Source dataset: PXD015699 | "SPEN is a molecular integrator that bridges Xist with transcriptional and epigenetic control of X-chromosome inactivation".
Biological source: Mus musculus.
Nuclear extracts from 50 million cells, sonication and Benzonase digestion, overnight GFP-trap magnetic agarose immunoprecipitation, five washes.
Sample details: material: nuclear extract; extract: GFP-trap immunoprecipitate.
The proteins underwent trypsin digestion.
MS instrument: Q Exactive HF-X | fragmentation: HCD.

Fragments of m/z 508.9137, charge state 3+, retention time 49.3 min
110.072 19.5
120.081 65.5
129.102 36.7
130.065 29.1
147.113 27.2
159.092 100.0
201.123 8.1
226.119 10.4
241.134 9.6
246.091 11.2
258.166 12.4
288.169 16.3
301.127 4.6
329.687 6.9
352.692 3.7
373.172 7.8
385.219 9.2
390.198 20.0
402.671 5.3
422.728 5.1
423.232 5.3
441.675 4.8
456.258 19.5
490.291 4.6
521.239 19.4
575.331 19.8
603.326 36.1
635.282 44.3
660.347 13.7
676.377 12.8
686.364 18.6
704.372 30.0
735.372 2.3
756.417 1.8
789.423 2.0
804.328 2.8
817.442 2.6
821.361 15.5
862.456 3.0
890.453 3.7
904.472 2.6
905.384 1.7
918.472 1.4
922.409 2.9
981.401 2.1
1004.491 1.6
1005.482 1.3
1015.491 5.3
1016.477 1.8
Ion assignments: {"120.081": "immonium F", "129.102": "y1-H2O", "147.113": "y1", "159.092": "immonium W", "246.091": "internal NM", "301.127": "internal WN", "352.692": "b6^2", "373.172": "y3-NH3", "385.219": "b3", "390.198": "y3", "402.671": "y6-NH3^2", "456.258": "b4", "521.239": "y4", "575.331": "a5", "603.326": "b5", "635.282": "y5", "676.377": "a6", "686.364": "b6-H2O", "704.372": "b6", "804.328": "y6-NH3", "821.361": "y6", "862.456": "a7", "890.453": "b7", "905.384": "y7-NH3", "922.409": "y7", "1004.491": "b8"}
Putative peptide: LRDAFTWNMNEK
Conf.: 99%
PTMs: none
Molecular formula: C67H101N19O20S
Share of listed intensity explained: 76%
Backbone bonds with an ion: 8 of 11
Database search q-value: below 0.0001
Protein match: SWI/SNF-related matrix-associated actin-dependent regulator of chromatin subfamily B member 1 (Smarcb1, Q9Z0H3)
Residues: 200-211
Species: Mus musculus